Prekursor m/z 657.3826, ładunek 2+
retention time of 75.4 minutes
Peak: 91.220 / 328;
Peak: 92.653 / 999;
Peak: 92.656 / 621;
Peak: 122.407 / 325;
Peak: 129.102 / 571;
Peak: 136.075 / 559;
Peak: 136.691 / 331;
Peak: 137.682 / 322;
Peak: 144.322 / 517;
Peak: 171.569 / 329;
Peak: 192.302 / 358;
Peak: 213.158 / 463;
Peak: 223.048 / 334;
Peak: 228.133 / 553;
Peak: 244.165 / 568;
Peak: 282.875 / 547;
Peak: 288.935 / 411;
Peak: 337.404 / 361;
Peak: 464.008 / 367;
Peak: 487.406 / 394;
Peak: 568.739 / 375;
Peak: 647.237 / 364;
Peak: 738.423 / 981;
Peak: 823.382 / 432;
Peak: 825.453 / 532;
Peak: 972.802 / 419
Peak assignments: 738.423 [y6], 825.453 [y7 +S], 213.158 [b2 +VL], 136.075 [immonium Y]
Interpretation: VLYLSPQPQLR 90%
PTMs: none; Theoretical neutral mass: 1312.7503 Da; Bonds covered: 3 of 10; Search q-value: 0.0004; Organism: Sparus aurata; Precursor neutral mass: 1312.751 Da; Residues whose order the peaks leave open: V1-L2, Y3-L4, P6-R11

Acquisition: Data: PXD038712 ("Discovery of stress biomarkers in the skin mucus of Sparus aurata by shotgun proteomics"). Derived from Sparus aurata. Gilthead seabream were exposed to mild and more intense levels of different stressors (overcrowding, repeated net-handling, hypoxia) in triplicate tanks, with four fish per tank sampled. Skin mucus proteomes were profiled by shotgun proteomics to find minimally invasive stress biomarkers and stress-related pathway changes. Sample conditions: material: skin mucus; treatment: hypoxia. Digestion of the proteins employed trypsin. Spectra from Q Exactive.